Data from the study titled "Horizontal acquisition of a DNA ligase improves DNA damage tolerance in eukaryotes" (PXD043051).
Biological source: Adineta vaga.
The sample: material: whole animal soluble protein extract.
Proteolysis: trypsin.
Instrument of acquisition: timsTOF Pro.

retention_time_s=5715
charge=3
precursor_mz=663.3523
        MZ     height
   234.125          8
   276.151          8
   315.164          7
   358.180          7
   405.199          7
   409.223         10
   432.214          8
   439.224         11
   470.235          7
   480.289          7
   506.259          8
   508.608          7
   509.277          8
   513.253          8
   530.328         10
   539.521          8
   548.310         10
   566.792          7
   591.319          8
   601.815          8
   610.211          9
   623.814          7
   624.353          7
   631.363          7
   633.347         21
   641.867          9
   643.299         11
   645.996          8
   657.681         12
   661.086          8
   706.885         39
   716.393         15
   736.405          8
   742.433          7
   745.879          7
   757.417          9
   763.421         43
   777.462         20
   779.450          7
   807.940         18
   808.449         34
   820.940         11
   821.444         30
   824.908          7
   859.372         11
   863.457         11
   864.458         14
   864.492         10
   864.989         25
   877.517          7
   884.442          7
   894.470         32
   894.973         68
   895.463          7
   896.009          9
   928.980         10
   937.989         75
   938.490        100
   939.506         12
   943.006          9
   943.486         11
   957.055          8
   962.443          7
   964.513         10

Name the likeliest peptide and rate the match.
1. LSFDLFRPYAFLLEEK: 99%

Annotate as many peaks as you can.
y2 at 276.151, y3 at 405.199, y10-H2O++ at 624.353, y5 at 631.363, y10++ at 633.347, p-NH3+++ at 657.681, y11++ at 706.885, y12++ at 763.421, y13++ at 820.940, y14++ at 894.470, y14++ iso1 at 894.973, y15-H2O++ at 928.980, y15++ at 937.989, y15++ iso1 at 938.490

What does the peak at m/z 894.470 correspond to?
Peak at m/z 894.470, assigned y14++: the last 14 residues (FDLFRPYAFLLEEK), charge 2+.

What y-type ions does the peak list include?
y2, y3, y5, y10, y11, y12, y13, y14 and y15.

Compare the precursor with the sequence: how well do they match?
The deviation from the calculated m/z of 663.3558 is -5.2 ppm.